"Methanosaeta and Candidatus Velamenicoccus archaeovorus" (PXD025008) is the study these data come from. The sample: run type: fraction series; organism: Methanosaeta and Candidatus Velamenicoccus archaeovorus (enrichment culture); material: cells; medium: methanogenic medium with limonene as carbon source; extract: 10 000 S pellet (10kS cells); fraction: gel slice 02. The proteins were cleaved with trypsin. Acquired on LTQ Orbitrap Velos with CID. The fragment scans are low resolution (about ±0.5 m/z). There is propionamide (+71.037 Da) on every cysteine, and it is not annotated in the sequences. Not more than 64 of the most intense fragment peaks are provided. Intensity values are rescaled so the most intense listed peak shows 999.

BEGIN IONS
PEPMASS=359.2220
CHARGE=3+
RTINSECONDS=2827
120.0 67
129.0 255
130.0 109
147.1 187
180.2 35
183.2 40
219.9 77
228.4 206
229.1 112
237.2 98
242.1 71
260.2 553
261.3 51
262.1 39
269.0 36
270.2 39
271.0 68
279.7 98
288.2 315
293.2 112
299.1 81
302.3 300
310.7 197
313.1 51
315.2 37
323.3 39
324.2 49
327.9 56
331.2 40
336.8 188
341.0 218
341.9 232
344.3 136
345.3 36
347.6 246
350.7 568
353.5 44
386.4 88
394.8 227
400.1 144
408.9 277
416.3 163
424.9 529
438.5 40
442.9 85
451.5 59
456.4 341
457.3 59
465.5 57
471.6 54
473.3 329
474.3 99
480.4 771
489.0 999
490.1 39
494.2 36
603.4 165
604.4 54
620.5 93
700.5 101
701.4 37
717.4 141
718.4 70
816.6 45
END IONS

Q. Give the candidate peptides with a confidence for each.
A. VKLDFNVLK [confident, 99%]

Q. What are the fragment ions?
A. 147.1 [y1 +K]; 260.2 [y2 +L]; 180.2 [y3++ +V]; 473.3 [y4 +N]; 237.2 [y4++]; 620.5 [y5 +F]; 310.7 [y5++]; 424.9 [y7++ +LD]; 489.0 [y8++ +K]; 456.4 [b4]; 603.4 [b5 +F]; 302.3 [b5++]; 717.4 [b6 +N]; 816.6 [b7 +V]; 408.9 [b7++]; 465.5 [b8++ +L]; 323.3 [b3-H2O]; 293.2 [b5-H2O++]; 120.0 [F immonium]; 457.3 [b4 isotope]; 474.3 [y4 isotope]; 604.4 [b5 isotope]